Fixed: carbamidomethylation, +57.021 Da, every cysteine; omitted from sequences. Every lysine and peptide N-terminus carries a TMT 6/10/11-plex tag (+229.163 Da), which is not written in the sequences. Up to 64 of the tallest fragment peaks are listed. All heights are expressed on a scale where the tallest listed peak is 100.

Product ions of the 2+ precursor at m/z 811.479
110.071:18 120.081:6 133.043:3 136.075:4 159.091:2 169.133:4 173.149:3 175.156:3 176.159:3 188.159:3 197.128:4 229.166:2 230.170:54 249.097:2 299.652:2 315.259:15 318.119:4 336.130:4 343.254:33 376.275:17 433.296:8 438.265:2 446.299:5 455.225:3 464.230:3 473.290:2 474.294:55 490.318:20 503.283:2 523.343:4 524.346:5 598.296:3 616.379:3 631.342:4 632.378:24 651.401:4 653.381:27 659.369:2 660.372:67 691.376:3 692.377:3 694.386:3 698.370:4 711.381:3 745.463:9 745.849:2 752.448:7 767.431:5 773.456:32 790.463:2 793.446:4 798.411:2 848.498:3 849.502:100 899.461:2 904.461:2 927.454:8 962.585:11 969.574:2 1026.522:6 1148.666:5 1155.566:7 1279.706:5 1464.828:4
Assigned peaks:
ion	m/z
y1	376.275
y2	433.296
y3	490.318
y4	653.381
y5	752.448
y6	849.502
y7	962.585
y8	1148.666
y9	1279.706
b1	343.254
b2	474.294
b3	660.372
b4	773.456
b6	969.574
y3-17	473.290
a1	315.259
a2	446.299
a3	632.378
a4	745.463
internal PV-28	169.133
internal PV	197.128
immonium Y	136.075
immonium W	159.091
cleaved tag	230.170
Assignment: LMWIPVYGGK
Estimated confidence: confident
Alternatives: -
Modifications: only the fixed ones | Formula: C73[13C]8H126N14[15N]2O16S | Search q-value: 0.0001 | Taxon: Mus musculus | Neutral mass: 1620.943 Da

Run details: Sample organism: Mus musculus. Sample details: strain: C57BL/6N; sex: male and female mixed in TMT set. The proteins had been digested by trypsin. Instrument and fragmentation method: Orbitrap Exploris 240, HCD.